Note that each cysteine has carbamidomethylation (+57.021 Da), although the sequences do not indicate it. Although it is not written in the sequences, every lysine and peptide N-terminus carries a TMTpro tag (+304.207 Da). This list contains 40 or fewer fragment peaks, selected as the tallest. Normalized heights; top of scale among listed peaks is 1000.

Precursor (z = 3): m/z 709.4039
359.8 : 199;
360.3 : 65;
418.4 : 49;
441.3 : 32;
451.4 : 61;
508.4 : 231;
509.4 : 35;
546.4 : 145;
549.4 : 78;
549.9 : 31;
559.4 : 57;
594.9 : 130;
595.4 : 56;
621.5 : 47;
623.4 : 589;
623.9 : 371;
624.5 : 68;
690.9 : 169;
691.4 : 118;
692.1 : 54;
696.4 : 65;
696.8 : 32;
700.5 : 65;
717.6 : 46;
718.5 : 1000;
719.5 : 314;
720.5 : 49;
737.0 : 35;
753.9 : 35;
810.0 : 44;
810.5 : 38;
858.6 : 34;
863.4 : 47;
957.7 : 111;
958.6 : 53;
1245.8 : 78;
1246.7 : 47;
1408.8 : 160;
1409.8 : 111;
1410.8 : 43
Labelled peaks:
451.4  y(1)+ +K
508.4  y(2)+ +G
621.5  y(3)+ +L
718.5  y(4)+ +P
359.8  y(4)++
441.3  y(5)++ +Y
691.4  y(10)++
418.4  b(1)+ +I
546.4  b(2)+ +Q
858.6  b(5)+ +PTN
957.7  b(6)+ +V
559.4  b(7)++ +C
594.9  b(8)++ +A
1245.8  b(9)+ +G
623.4  b(9)++
1408.8  b(10)+ +Y
810.0  b(12)++ +PL
700.5  y(4)-H2O+
509.4  y(2)+ isotope
719.5  y(4)+ isotope
958.6  b(6)+ isotope
1246.7  b(9)+ isotope
1409.8  b(10)+ isotope
Proposed peptide: IQPTNVCAGYPLGK - 99%
PTMs: only the fixed ones | Elemental formula: C83[13C]14H158N20[15N]4O26S | Calculated monoisotopic mass: 2125.1851 Da | Intensity explained: 74% | Bond coverage: 12 of 13 | Residues the ladder does not order: P3-T4

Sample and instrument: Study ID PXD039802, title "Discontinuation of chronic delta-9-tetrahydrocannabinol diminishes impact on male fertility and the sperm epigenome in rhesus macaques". Sample origin: Macaca mulatta. Conditions of this sample: run type: fraction series; material: seminal fluid; mixed conditions: pre-THC, moderate THC, heavy THC and post-discontinuation samples plus pooled reference. Digestion of the proteins employed trypsin. Instrument of acquisition: Orbitrap Fusion. Fragments were measured at unit resolution, so match them within 0.5 m/z.